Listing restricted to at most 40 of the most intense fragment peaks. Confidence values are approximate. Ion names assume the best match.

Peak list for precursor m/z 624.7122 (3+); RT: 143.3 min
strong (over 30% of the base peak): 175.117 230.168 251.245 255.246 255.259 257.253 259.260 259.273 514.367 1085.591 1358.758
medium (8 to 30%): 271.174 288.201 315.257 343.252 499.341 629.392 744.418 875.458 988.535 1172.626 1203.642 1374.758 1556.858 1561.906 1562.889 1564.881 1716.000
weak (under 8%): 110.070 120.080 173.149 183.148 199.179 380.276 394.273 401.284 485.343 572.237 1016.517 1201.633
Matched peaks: 175.12 -> y1 | 288.20 -> y2 | 401.28 -> y3 | 514.37 -> y4 | 629.39 -> y5 | 744.42 -> y6 | 875.46 -> y7 | 988.54 -> y8 | 1085.59 -> y9 | 1172.63 -> y10 | 343.25 -> b1 | 394.27 -> b3 2+ | 499.34 -> b5 2+ | 1358.76 -> b8 | 271.17 -> y2-NH3 | 315.26 -> a1 | 572.24 -> PLMDD internal | 230.17 -> tag ion
Peptide call: (tmt)-IK(tmt)SPLMDDILLR
How sure: near certain
Modifications: a TMT 6/10/11-plex tag on the N-terminus and a TMT 6/10/11-plex tag on K2; Formula: C79[13C]8H152N18[15N]2O22S; Monoisotopic mass: 1871.1320 Da; Precursor error: -9.2 ppm; Matched intensity: 44%; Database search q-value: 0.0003; Organism: Mytilus galloprovincialis; Measured neutral mass: 1871.115 Da; Stretches of unproven order: none

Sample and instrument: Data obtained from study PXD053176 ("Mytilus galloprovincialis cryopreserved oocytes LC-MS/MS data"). Biological source: Mytilus galloprovincialis. Protein extraction, acetone precipitation, TCEP reduction, iodoacetamide alkylation, trypsin digestion, TMT10plex labelling, multiplexing and pre-fractionation into 8 fractions; LC-ESI-MS/MS on an LTQ Orbitrap Elite. Sample details: material: oocytes; multiplexed conditions: seawater control, DMSO 1.5 M, ethylene glycol 1.5 M, each cryoprotectant with flash freezing or monitored slow freezing; fraction: 7. Proteins were digested with trypsin. Instrument of acquisition: LTQ Orbitrap Elite.